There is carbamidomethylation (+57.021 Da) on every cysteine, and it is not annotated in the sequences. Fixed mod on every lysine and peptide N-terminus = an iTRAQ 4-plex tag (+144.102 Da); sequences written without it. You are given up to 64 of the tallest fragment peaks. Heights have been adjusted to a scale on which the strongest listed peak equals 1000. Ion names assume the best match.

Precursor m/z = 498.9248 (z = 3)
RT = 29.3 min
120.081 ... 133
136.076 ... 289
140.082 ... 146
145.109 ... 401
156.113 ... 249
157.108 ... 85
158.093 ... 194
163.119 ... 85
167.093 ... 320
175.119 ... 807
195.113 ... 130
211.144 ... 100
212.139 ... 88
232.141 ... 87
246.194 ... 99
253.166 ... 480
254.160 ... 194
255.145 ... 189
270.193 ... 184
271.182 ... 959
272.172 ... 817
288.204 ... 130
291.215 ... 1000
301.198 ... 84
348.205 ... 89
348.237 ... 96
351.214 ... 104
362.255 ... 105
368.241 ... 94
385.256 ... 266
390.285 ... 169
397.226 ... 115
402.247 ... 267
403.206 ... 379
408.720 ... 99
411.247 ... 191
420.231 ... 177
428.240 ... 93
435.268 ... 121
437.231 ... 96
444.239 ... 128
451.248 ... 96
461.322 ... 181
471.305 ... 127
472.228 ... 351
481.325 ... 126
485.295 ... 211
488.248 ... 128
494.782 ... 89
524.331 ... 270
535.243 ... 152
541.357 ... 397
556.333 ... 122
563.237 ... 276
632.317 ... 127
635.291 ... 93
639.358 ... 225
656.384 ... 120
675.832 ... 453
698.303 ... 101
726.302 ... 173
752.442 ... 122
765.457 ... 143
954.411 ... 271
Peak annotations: {"immonium Y": 136.08, "intact tag": 145.11, "y1-H2O": 157.11, "y1-NH3": 158.09, "y1": 175.12, "b1": 232.14, "y2-H2O": 254.16, "y2-NH3": 255.15, "IR internal": 270.19, "y4++": 271.18, "y2": 272.17, "b3": 403.21, "y3-NH3": 411.25, "y4-NH3": 524.33, "a4": 535.24, "y4": 541.36, "b4": 563.24, "y10++": 632.32, "y5-NH3": 639.36, "y5": 656.38, "a5": 698.30, "b5": 726.30, "y6-NH3": 752.44, "b7": 954.41}
Top hit: SGNCYLDIRPR - firm, 99%
Modified residues: only the fixed ones
Formula: C60[13C]3H103N20[15N]O19S
Bond coverage: 8 of 10
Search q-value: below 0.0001
Stretches of unproven order: G2-N3, I8-R9

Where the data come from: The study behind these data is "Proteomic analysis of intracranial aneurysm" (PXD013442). The sample material stems from Homo sapiens. Experimental condition: material: brain vessel tissue; groups in itraq mix: control and three intracranial aneurysm subgroups (pooled). Proteins were digested with trypsin. MS2 spectra: HCD, acquired on LTQ Orbitrap.